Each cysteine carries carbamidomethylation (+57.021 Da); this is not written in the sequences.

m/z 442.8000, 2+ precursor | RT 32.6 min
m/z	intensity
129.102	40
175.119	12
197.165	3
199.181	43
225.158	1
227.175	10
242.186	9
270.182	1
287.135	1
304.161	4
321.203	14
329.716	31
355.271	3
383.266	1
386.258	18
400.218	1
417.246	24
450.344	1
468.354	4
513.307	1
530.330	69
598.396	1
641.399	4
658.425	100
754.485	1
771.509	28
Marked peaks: [(175.119, "y1 +R"), (304.161, "y2 +E"), (417.246, "y3 +L"), (530.330, "y4 +L"), (658.425, "y5 +K"), (329.716, "y5++"), (771.509, "y6 +L"), (386.258, "y6++"), (227.175, "b2 +IL"), (355.271, "b3 +K"), (468.354, "b4 +L"), (287.135, "y2-NH3"), (400.218, "y3-NH3"), (513.307, "y4-NH3"), (641.399, "y5-NH3"), (321.203, "y5-NH3++"), (754.485, "y6-NH3"), (450.344, "b4-H2O"), (199.181, "a2"), (242.186, "internal LK")]
Best candidate: ILKLLER [almost certain, 99%]
Mods: none
Formula: C41H77N11O10
Theoretical neutral mass: 883.5855 Da
Matched intensity: 89%
Cleavages seen: 6 of 6

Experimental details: Sample conditions: run type: standard. Fragmentation type: HCD. These are synthetic peptides, not a digest.